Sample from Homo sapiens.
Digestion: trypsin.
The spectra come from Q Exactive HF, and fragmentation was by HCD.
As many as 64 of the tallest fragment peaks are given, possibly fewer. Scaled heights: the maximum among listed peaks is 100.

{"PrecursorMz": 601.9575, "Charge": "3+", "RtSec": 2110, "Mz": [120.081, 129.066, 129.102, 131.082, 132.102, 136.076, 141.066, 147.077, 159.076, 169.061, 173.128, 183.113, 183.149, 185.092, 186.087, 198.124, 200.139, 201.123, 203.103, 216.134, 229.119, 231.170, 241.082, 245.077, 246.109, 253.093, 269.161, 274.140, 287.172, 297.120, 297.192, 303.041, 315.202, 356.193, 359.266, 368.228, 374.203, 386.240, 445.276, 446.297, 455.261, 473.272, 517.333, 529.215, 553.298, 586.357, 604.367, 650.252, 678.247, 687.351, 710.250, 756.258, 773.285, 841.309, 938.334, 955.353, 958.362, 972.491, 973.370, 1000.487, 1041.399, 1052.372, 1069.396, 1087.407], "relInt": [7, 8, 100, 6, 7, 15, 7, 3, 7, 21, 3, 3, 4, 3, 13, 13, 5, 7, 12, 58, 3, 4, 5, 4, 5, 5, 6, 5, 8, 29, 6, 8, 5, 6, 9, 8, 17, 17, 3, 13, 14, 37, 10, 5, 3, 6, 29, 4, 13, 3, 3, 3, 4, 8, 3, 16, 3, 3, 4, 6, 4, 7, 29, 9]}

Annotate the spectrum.
132.10 y1; 136.08 immonium Y; 159.08 a2; 169.06 b2-H2O; 231.17 y2; 246.11 internal SAS; 269.16 internal ASK-H2O; 287.17 internal ASK; 297.12 b3-H2O; 297.19 internal SKV-H2O; 315.20 internal SKV; 359.27 y3; 374.20 internal SASK; 386.24 internal ASKV; 446.30 y4; 473.27 y9^2; 517.33 y5; 529.22 internal HYNN; 586.36 y6-H2O; 604.37 y6; 678.25 b6-H2O; 841.31 b7-H2O; 955.35 b8-H2O; 973.37 b8; 1069.40 b9-H2O; 1087.41 b9

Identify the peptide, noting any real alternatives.
EGQEDHYNNLSASKVL [secure]